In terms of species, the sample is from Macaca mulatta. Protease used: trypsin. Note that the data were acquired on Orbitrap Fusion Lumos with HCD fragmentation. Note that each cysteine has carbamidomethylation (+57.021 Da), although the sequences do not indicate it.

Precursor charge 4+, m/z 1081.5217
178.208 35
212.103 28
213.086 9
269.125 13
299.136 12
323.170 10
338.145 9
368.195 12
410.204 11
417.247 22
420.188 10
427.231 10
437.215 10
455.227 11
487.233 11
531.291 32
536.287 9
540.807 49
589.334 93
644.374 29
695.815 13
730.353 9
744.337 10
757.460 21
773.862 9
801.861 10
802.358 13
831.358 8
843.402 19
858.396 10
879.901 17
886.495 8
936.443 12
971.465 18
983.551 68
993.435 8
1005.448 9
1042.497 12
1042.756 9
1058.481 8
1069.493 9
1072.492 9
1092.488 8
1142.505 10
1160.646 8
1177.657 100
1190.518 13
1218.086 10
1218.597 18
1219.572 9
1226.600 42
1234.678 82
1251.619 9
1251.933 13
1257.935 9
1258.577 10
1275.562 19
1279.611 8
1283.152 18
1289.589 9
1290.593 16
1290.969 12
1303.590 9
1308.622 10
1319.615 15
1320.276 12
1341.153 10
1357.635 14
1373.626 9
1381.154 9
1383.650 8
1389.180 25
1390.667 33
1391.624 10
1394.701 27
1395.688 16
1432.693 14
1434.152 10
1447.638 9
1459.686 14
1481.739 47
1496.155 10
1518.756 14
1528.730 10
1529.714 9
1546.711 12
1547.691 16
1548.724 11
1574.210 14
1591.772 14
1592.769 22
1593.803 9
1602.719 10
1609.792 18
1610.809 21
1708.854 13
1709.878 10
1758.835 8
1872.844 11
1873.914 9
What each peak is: [(417.247, "y4"), (531.291, "y5 +N"), (644.374, "y6 +L"), (757.460, "y7 +L"), (886.495, "y8 +E"), (983.551, "y9 +P"), (540.807, "y10++ +P"), (1177.657, "y11 +P"), (589.334, "y11++"), (1234.678, "y12 +G"), (1394.701, "y13 +C"), (1481.739, "y14 +S"), (1609.792, "y15 +Q"), (1708.854, "y16 +V"), (1226.600, "y22++"), (1283.152, "y23++ +L"), (1389.180, "y25++ +PD"), (1432.693, "y26++ +S"), (1042.497, "y37++++"), (368.195, "b4"), (455.227, "b5 +S"), (1005.448, "b9"), (1142.505, "b10 +H"), (1289.589, "b11 +F"), (1459.686, "b13 +GL"), (730.353, "b13++"), (1546.711, "b14 +S"), (773.862, "b14++"), (879.901, "b16++ +PD"), (936.443, "b17++ +L"), (1357.635, "b24++"), (1160.646, "y11-NH3"), (1591.772, "y15-H2O"), (1592.769, "y15-NH3"), (1218.086, "y22-NH3++"), (437.215, "b5-H2O"), (536.287, "b6-H2O"), (1528.730, "b14-H2O"), (1529.714, "b14-NH3"), (427.231, "a5"), (212.103, "int(PN)"), (213.086, "int(PD)"), (269.125, "int(GPN)"), (299.136, "int(PNS)"), (487.233, "int(PTCK)"), (744.337, "int(PTCKEQ)"), (1042.756, "y37++++ 13C"), (1218.597, "y22-NH3++ 13C"), (1610.809, "y15 13C")]
Shortlist:
1. VGPNSVQCYHFGLSPDLPTCKEQVQSCGPPPELLNGNVK, confident
Modified residues: only the fixed ones | Precursor mass error: +0.4 ppm | Backbone bonds with an ion: 23 of 38 | From protein: Complement factor H (CFH, H9H3P6) | Species: Macaca mulatta | Neutral mass: 4322.058 Da | Order not shown by the fragments: V1-G2, P3-N4, V6-Y9, G12-L13, P15-D16, P18-Q23, G36-K39